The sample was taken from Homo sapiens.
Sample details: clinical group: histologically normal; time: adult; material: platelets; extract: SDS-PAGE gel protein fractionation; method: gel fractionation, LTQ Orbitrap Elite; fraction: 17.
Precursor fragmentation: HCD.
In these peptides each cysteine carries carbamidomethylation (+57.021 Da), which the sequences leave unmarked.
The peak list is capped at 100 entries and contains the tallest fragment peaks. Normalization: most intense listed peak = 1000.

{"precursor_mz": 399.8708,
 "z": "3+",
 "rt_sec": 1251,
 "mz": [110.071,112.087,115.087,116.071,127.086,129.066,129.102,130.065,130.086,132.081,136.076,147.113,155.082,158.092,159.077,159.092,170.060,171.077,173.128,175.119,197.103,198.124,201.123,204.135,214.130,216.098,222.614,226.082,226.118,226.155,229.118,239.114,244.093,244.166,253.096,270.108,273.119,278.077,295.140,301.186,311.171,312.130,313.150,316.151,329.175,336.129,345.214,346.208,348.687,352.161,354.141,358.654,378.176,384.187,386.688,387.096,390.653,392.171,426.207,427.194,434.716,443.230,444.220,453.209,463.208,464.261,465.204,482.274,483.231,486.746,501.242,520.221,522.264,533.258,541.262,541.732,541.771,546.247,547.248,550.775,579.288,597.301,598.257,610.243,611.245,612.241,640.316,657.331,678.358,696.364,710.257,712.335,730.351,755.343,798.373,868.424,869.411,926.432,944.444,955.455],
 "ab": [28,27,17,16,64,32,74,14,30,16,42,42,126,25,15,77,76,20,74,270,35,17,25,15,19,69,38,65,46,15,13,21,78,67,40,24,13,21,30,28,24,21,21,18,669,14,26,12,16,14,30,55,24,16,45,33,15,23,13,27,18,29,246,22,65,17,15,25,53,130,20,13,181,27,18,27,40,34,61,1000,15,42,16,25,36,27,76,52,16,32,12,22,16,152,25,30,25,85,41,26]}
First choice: PGASLDGRPGDR
Estimated confidence: 99%
Monoisotopic mass: 1196.5898 Da
Precursor error: +0.6 ppm
Share of listed intensity explained: 65%
Observed mass: 1196.591 Da
Residues whose order the peaks leave open: G7-R8, P9-D11
Fragment annotation: 175.12 = y1 | 444.22 = y4 | 222.61 = y4 2+ | 329.18 = y6 2+ | 386.69 = y7 2+ | 443.23 = y8 2+ | 486.75 = y9 2+ | 522.26 = y10 2+ | 550.78 = y11 2+ | 155.08 = b2 | 226.12 = b3 | 313.15 = b4 | 541.26 = b6 | 158.09 = y1-NH3 | 273.12 = y2-NH3 | 426.21 = y4-H2O | 427.19 = y4-NH3 | 640.32 = y6-NH3 | 755.34 = y7-NH3 | 378.18 = y7-NH3 2+ | 868.42 = y8-NH3 | 434.72 = y8-NH3 2+ | 955.46 = y9-NH3 | 541.77 = y11-H2O 2+ | 295.14 = b4-H2O | 127.09 = a2 | 198.12 = a3 | 129.07 = int GA | 159.08 = int AS | 173.13 = int SL-CO | 201.12 = int SL | 214.13 = int GR | 216.10 = int GAS | 229.12 = int LD | 270.11 = int PGD | 316.15 = int SLD | 112.09 = imm. R-NH3